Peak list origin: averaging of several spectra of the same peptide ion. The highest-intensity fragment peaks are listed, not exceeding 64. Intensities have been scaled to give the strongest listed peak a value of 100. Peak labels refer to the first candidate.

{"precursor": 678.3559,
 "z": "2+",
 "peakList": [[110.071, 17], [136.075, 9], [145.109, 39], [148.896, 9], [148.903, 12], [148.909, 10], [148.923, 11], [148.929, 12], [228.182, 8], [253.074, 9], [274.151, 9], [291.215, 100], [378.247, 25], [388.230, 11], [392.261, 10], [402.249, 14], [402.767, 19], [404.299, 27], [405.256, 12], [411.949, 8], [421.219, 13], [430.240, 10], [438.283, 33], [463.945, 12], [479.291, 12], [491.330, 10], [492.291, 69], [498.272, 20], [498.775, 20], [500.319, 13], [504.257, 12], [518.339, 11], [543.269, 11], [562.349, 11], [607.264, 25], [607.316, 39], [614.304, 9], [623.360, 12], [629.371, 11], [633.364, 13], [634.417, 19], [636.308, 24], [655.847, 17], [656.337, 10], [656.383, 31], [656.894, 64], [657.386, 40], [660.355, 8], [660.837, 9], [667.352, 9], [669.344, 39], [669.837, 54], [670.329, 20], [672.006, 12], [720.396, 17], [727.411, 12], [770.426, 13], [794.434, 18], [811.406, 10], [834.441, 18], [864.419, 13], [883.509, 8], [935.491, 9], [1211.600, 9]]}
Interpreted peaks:
291.22,y1+ +K(itraq4)
378.25,y2+ +S
492.29,y3+ +N
607.32,y4+ +D
720.40,y5+ +L
834.44,y6+ +N
935.49,y7+ +T
274.15,b1+ +(itraq4)-E
421.22,b2+ +F
636.31,b4+ +TN
864.42,b6+ +LD
504.26,b3-H2O+
669.34,parent-H2O++
669.84,parent-NH3++
145.11,whole tag
670.33,parent-NH3++ isotope
Possible sequences:
1. (itraq4)-EFTNLDNSK(itraq4) 0.99
Modified residues: an iTRAQ 4-plex tag on the N-terminus and an iTRAQ 4-plex tag on K9
Chemical formula: C53[13C]6H94N14[15N]2O20
Monoisotopic mass: 1354.6972 Da
Bond coverage: 8 of 8
Residues the ladder does not order: none

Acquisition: This one is from Plasmodium falciparum. MS2 fragmentation method: HCD.